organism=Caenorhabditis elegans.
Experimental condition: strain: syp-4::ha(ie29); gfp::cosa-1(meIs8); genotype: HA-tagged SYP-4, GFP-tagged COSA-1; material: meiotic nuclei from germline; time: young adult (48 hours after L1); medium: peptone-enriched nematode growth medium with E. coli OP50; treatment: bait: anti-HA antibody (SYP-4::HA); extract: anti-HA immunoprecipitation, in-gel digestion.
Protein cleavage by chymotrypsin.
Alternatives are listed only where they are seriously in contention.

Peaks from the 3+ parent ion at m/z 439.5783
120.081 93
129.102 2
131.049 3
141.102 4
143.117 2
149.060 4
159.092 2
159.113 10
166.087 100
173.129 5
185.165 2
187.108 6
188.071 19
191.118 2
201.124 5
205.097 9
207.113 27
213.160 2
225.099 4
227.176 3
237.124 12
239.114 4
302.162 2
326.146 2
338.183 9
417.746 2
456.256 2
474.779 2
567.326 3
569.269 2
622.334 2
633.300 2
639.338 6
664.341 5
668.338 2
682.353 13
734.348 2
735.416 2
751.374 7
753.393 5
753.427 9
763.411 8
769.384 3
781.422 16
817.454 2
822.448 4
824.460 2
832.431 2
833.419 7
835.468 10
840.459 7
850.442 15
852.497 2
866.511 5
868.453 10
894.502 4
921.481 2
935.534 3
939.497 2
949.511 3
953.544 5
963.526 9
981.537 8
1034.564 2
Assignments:
m/z 166.087: y1 +F
m/z 237.124: y2 +A
m/z 201.124: b2 +IS
m/z 338.183: b3 +H
m/z 567.326: b5 +TK
m/z 682.353: b6 +D
m/z 781.422: b7 +V
m/z 894.502: b8 +L
m/z 981.537: b9 +S
m/z 664.341: b6-H2O
m/z 763.411: b7-H2O
m/z 963.526: b9-H2O
m/z 173.129: a2
m/z 753.427: a7
m/z 866.511: a8
m/z 953.544: a9
m/z 159.113: SV-CO internal
m/z 185.165: VL-CO internal
m/z 187.108: SV internal
m/z 213.160: VL internal
m/z 225.099: SH internal
m/z 239.114: HT internal
m/z 326.146: SHT internal
m/z 120.081: Imm-F
Top hit: ISHTKDVLSVAF (99%)
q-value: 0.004 | Source protein: Small ribosomal subunit protein RACK1 (rack-1, Q21215) | Position in protein: 108-119 | Taxon: Caenorhabditis elegans | Residues whose order the peaks leave open: I1-S2, T4-K5